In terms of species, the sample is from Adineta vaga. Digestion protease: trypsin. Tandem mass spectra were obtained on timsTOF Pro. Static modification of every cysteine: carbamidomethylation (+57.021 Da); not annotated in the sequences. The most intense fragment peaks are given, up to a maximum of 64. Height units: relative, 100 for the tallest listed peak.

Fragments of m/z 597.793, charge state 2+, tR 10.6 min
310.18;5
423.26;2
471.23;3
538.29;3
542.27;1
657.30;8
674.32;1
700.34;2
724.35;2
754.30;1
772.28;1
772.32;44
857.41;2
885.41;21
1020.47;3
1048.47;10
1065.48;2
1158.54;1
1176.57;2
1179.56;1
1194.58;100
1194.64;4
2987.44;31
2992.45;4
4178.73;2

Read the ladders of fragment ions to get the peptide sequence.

The precursor m/z of 597.793 at charge 2+ translates to a neutral mass of 1193.571 Da.

From a start of water plus a proton (19.018), the y ions read from the C-terminal end:
y2 310.18: +291.16 = a gap that fits K + Y (order open)
y3 423.26: +113.08 = L/I
y4 538.29: +115.03 = D
y ion 724.35: +186.06 = a gap that fits W, or A + D, or E + G (order open)
Between the last y ion and the whole peptide (MH+): 470.23 = an unread stretch

From the N-terminus, the b series, with one proton (1.007) as its origin:
b ion 471.23: +470.22 = an unread stretch
b ion 542.27: +71.04 = A
b ion 657.30: +115.03 = D
b ion 772.32: +115.02 = D
b ion 885.41: +113.09 = L/I
b ion 1048.47: +163.06 = Y
End of the b ladder to MH+ - H2O: 128.10 = K

Putting the steps together: (470.22 Da)ADDLYK. This is not a full sequence. Any L could be I.

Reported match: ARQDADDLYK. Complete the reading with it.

470.22 Da is ARQD, whose residues add up to 470.224.
Total: 1193.568 Da calculated, 1193.571 Da from the precursor.

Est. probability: 0.99
Peak annotations:
| m/z | ion |
|---|---|
| 1194.58 | p |
| 772.32 | b7 |
| 885.41 | b8 |
| 1048.47 | b9 |
| 657.30 | b6 |
| 310.18 | y2 |
| 471.23 | b4 |
| 1020.47 | a9 |
| 538.29 | y4 |
| 857.41 | a8 |
| 423.26 | y3 |
| 724.35 | y6 |
| 542.27 | b5 |